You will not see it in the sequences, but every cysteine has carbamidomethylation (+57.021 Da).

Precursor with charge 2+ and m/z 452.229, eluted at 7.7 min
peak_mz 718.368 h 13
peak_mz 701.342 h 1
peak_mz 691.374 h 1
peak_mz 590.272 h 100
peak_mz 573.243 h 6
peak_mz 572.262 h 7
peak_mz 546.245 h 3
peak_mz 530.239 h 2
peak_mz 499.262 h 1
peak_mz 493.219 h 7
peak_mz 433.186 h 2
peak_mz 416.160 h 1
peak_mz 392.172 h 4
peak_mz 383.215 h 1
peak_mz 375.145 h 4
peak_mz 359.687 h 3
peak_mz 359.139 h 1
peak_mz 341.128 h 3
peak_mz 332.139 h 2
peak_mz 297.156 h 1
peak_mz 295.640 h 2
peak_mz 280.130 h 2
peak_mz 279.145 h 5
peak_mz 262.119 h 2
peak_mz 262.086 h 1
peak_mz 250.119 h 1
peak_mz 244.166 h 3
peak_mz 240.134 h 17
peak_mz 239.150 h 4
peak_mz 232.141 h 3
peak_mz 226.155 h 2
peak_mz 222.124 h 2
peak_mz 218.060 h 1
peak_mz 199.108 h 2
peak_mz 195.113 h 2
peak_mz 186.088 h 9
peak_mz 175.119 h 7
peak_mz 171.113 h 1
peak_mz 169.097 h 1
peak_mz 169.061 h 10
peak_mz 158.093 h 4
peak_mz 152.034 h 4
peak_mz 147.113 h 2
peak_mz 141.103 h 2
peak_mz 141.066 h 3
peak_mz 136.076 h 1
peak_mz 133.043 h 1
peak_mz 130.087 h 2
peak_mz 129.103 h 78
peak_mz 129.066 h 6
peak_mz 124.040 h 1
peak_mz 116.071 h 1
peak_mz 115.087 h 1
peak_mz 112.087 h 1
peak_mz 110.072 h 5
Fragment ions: {"590.272": "y5", "718.368": "y6", "169.061": "b2-NH3", "186.088": "b2", "175.119": "y1", "493.219": "y4", "572.262": "y5-H2O", "573.243": "y5-NH3", "375.145": "y3-NH3", "158.093": "a2", "392.172": "y3", "232.141": "y2", "341.128": "PTC-H2O internal", "359.687": "y6++", "226.155": "KP internal", "199.108": "PT internal", "295.640": "y5++", "359.139": "PTC internal", "218.060": "CG internal", "297.156": "b3-NH3", "416.160": "PTCG internal", "262.086": "TC internal", "171.113": "PT-CO internal", "112.087": "imm R-NH3", "701.342": "y6-NH3", "133.043": "imm C(cam)"}
Best candidate: GQKPTCGR
ID confidence: almost certain
Modified residues: only the fixed ones; Chemical formula: C35H62N14O12S; Calculated monoisotopic mass: 902.4392 Da; Cleavages seen: 6 of 7; Taxon: Mus musculus; Precursor neutral mass: 902.443 Da; Order not shown by the fragments: G1-Q2

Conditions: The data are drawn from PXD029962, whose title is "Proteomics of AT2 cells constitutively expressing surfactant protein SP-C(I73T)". The material is from Mus musculus. Recorded for this sample: strain: C57BL/6J; material: isolated lung alveolar type 2 cells; genotype: Sftpc I73T knock-in (I73T/CreERT). Proteins were subjected to digestion with trypsin. Spectra were acquired by HCD fragmentation; the instrument was Q Exactive HF.